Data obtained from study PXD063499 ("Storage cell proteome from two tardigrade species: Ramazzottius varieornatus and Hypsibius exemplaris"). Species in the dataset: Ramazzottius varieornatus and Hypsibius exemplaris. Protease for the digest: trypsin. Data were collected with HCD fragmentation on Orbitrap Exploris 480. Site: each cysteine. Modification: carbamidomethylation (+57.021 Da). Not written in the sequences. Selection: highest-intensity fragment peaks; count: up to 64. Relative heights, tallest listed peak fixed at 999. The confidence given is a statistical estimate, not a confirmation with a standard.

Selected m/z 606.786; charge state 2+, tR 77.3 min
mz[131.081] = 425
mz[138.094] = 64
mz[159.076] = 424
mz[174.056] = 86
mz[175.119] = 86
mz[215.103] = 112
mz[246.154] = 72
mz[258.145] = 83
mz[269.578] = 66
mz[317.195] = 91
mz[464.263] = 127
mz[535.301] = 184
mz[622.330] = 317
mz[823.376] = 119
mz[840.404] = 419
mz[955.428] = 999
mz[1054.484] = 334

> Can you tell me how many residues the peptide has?
It has 11 residues.

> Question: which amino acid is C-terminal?
Arginine, R.

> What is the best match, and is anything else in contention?
1) SAVDW[+31.9898]SAFAAR (high)

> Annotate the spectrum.
m/z 131.081: a2
m/z 159.076: b2
m/z 175.119: y1
m/z 215.103: internal VD
m/z 246.154: y2
m/z 258.145: b3
m/z 317.195: y3
m/z 464.263: y4
m/z 535.301: y5
m/z 622.330: y6
m/z 823.376: y7-17
m/z 840.404: y7
m/z 955.428: y8
m/z 1054.484: y9

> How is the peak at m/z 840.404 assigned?
Peak m/z 840.404 -> y7: the last 7 residues (WSAFAAR), charge 1+.

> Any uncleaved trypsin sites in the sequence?
No.

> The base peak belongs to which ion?
The annotation at m/z 955.428 is y8, which stands for the last 8 residues (DWSAFAAR), charge 1+.